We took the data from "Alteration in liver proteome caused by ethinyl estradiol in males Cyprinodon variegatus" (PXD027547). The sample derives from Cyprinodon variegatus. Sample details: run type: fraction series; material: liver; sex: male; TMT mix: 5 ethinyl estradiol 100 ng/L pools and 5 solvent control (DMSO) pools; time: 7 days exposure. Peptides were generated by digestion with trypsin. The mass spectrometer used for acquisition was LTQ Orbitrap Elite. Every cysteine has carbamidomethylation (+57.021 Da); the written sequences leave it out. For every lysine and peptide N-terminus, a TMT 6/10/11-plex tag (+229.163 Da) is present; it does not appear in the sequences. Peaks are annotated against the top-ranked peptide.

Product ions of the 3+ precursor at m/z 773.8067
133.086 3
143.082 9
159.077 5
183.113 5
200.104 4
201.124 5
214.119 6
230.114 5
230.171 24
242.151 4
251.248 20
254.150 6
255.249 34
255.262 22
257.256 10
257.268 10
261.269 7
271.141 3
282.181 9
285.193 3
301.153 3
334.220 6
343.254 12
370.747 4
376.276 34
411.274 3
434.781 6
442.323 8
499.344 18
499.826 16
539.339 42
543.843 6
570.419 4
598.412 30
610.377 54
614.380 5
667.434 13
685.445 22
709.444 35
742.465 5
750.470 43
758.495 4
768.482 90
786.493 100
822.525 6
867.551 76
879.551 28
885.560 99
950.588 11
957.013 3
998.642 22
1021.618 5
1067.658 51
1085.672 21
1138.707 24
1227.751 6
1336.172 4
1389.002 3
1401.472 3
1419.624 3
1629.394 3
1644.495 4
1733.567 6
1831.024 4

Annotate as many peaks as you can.
| m/z | ion |
|---|---|
| 376.276 | y1 +K |
| 539.339 | y2 +Y |
| 610.377 | y3 +A |
| 709.444 | y4 +V |
| 822.525 | y5 +L |
| 879.551 | y6 +G |
| 950.588 | y7 +A |
| 1021.618 | y8 +A |
| 343.254 | b1 +L |
| 442.323 | b2 +V |
| 499.344 | b3 +G |
| 598.412 | b4 +V |
| 685.445 | b5 +S |
| 786.493 | b6 +T |
| 885.560 | b7 +V |
| 998.642 | b8 +L |
| 1085.672 | b9 +S |
| 1227.751 | b11 +AA |
| 667.434 | b5-H2O |
| 768.482 | b6-H2O |
| 867.551 | b7-H2O |
| 1067.658 | b9-H2O |
| 1138.707 | b10-H2O |
| 570.419 | a4 |
| 758.495 | a6 |
| 143.082 | internal-AA |
| 159.077 | internal-SA |
| 183.113 | internal-TV-H2O |
| 200.104 | internal-AAG |
| 201.124 | internal-TV |
| 214.119 | internal-AAA |
| 230.114 | internal-SAA |
| 242.151 | internal-AGL |
| 271.141 | internal-AAAG |
| 301.153 | internal-SAAA |
| 230.171 | tag ion |

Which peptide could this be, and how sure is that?
LVGVSTVLSAAAAAGLVAYK
Confidence: high

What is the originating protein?
Amine oxidase (A0A3Q2DHG4), residues 438 to 457.

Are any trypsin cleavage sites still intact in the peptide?
There are none.

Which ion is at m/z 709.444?
m/z 709.444 = y4; the last 4 residues (VAYK), charge 1+.

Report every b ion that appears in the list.
b1, b2, b3, b4, b5, b6, b7, b8, b9 and b11.